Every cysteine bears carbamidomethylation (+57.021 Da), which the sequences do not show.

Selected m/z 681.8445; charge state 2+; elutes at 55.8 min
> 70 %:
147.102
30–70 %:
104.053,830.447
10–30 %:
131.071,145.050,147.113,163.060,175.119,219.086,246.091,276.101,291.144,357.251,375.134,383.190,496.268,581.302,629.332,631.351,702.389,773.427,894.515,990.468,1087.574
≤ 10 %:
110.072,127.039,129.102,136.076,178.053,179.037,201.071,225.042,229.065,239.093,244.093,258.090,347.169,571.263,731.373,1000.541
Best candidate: GSMSGIGAAGAAGLSR
Est. probability: 0.90
Alternatives: -
Elemental formula: C54H95N19O20S; Precursor mass error: +1.7 ppm; Bond coverage: 6 of 15; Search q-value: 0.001; Source protein: Uncharacterized protein (CHLRE_07g313900v5, A0A2K3DII5); Protein's organism: Chlamydomonas reinhardtii; Observed mass: 1361.674 Da
Fragment ions: 104.05 is M immonium, 175.12 is y1, 258.09 is b3-H2O, 276.10 is b3, 631.35 is y7, 702.39 is y8, 773.43 is y9, 830.45 is y10, 1087.57 is y13
Probable co-eluting peptide: MNECVENMPLK [z=2] - 147.11 is y1, 246.09 is b2, 357.25 is y3, 375.13 is b3, 731.37 is y6, 990.47 is y8

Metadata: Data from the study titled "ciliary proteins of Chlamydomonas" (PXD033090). Sample: Chlamydomonas reinhardtii. Sample details: strain: 21gr (CC-1690, mt+); genotype: wild type; material: cilia. Digestion protease: trypsin. Fragmentation was carried out by HCD, with Q Exactive HF as the instrument.